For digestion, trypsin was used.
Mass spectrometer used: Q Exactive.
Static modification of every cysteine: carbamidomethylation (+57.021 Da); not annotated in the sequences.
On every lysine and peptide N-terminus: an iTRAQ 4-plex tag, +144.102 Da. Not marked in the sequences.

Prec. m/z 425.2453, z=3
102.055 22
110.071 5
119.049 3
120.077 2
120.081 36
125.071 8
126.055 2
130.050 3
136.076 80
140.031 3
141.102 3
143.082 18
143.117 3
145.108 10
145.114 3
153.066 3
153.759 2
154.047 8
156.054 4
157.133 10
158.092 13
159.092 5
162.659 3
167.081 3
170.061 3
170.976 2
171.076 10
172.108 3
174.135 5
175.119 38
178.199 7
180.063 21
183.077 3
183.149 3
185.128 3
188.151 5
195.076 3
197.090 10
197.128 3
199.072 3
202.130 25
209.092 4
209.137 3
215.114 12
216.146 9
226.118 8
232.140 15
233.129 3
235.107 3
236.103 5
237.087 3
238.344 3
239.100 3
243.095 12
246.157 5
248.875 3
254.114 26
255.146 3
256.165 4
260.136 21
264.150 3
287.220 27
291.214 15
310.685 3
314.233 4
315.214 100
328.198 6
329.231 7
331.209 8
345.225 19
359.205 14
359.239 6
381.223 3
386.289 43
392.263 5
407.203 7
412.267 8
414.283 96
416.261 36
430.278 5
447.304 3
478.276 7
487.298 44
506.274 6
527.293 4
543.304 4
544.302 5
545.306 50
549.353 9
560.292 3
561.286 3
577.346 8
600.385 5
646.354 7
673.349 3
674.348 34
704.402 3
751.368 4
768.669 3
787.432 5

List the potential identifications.
ALTDELAALGR [99%]

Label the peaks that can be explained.
175.119,y1
232.140,y2
345.225,y3
416.261,y4
487.298,y5
600.385,y6
216.146,b1
329.231,b2
430.278,b3
545.306,b4
674.348,b5
787.432,b6
158.092,y1-NH3
215.114,y2-NH3
328.198,y3-NH3
412.267,b3-H2O
527.293,b4-H2O
188.151,a1
646.354,a5
256.165,internal LAA
102.055,Imm-E
145.108,whole tag

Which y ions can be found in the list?
y1, y2, y3, y4, y5 and y6.

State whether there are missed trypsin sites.
Zero missed sites.

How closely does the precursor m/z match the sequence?
Computed m/z 425.2459, giving -1.5 ppm error.

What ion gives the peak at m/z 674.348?
m/z 674.348 represents b5, namely the first 5 residues (ALTDE), charge 1+.